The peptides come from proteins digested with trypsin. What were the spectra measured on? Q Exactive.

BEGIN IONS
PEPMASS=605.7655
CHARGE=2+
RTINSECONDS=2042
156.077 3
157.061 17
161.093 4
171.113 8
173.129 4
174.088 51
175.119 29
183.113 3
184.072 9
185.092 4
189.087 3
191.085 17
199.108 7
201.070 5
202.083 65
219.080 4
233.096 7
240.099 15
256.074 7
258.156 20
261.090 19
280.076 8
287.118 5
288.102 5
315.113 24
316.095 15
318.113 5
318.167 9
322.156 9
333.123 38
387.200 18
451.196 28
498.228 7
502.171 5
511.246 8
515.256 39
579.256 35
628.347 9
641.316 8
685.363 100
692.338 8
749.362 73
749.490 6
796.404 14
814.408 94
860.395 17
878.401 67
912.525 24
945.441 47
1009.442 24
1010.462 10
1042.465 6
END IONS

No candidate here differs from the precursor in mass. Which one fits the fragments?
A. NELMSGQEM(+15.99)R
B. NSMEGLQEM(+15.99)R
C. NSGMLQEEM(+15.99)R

B, i.e. NSMEGLQEM(+15.99)R. Matched b and y ions stand at 4 for A, 10 for B and 5 for C.

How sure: 0.99
Ions assigned: int(GL) (171.11), a2 (174.09), y1 (175.12), b2-H2O (184.07), int(SM-CO) (191.09), int(SM-H2O) (201.07), b2 (202.08), int(SM) (219.08), int(ME-CO) (233.10), y2-CH4SO (258.16), int(ME) (261.09), b3-H2O (315.11), b3-NH3 (316.10), int(MEG) (318.11), y2 (322.16), b3 (333.12), y3-CH4SO (387.20), y3 (451.20), y4-CH4SO (515.26), y4 (579.26), y6-CH4SO (685.36), y5 (692.34), y6 (749.36), y7-CH4SO (814.41), y7-H2O (860.40), y7 (878.40), y8-CH4SO (945.44), y8 (1009.44)